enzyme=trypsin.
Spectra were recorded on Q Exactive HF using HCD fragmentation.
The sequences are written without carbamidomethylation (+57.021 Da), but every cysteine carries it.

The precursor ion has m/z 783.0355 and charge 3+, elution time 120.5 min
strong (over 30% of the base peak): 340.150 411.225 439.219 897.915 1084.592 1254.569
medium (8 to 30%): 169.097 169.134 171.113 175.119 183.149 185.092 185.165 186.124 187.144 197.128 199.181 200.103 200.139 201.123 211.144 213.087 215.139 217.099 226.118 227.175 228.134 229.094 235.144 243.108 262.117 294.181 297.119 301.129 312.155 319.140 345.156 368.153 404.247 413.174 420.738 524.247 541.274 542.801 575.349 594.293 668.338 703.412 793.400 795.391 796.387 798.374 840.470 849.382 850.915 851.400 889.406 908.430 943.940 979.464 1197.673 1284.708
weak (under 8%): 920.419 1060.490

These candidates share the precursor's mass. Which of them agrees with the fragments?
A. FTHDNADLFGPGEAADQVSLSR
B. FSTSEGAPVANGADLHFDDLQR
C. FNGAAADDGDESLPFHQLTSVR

C, FNGAAADDGDESLPFHQLTSVR. Matched b and y ions: 1 for A, 2 for B and 16 for C.

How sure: 99%
Assignments:
175.119 y(1)
200.103 internal GAA
243.108 internal NGA
262.117 b(2)
301.129 b(3)-H2O
319.140 b(3)
420.738 y(7)^2
542.801 y(9)^2
575.349 y(5)
703.412 y(6)
793.400 y(14)^2
840.470 y(7)
850.915 y(15)^2
908.430 y(16)^2
943.940 y(17)^2
979.464 y(18)^2
1084.592 y(9)
1197.673 y(10)
1284.708 y(11)